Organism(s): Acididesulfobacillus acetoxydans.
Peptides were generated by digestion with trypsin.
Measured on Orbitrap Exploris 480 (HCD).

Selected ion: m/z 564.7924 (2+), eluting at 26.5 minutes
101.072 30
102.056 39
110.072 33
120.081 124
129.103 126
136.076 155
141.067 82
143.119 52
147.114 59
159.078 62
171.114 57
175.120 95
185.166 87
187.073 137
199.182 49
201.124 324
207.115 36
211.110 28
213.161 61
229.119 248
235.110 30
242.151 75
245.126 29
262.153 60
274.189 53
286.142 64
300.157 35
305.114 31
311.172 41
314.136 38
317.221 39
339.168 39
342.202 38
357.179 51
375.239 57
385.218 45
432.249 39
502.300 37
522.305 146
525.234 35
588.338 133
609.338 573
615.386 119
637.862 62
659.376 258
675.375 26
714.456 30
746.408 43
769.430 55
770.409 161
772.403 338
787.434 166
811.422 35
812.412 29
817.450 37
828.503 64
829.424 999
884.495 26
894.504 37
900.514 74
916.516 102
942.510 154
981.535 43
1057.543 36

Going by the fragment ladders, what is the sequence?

With a charge of 2+, the precursor at m/z 564.7924 amounts to 1127.570 Da as a neutral molecule.

y ladder (C-terminus first), start = water + proton (19.018):
y1 175.120: +156.102 = R
y2 262.153: +87.033 = S
y3 375.239: +113.086 = L/I
y4 522.305: +147.066 = F
y5 609.338: +87.033 = S
y6 772.403: +163.065 = Y
y7 829.424: +57.021 = G
y8 942.510: +113.086 = L/I
y9 1057.543: +115.033 = D
Subtract the last y ion from the whole peptide (MH+): 71.03 = A

Beginning at a proton (1.007), read the b ions from the N-terminus:
b ion 187.073: +186.066 = tentatively W, or A + D, or E + G, order unknown
b ion 300.157: +113.084 = L/I
b ion 357.179: +57.022 = G

matched_peptide = ADLGYSFISR; calculated_mass = 1127.561 Da. Note that the steps do not separate L from I.

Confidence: near certain
Annotated peaks: 829.424 [y7] | 609.338 [y5] | 772.403 [y6] | 201.124 [int(IS)] | 136.076 [imm. Y] | 942.510 [y8] | 522.305 [y4] | 187.073 [b2] | 120.081 [imm. F] | 175.120 [y1] | 286.142 [int(DLG)] | 159.078 [a2] | 262.153 [y2] | 375.239 [y3] | 171.114 [int(LG)] | 143.119 [int(LG-28)] | 357.179 [b4] | 339.168 [b4-18] | 207.115 [int(SF-28)] | 1057.543 [y9] | 811.422 [y7-18] | 300.157 [b3] | 235.110 [int(SF)] | 245.126 [y2-17]
Likely co-fragmented peptide: DLIQAGVDAVK, charge 2, m/z 564.82; its peaks: 147.114 [y1] | 229.119 [b2] | 317.221 [y3] | 342.202 [b3] | 432.249 [y4] | 588.338 [y6] | 659.376 [y7] | 787.434 [y8]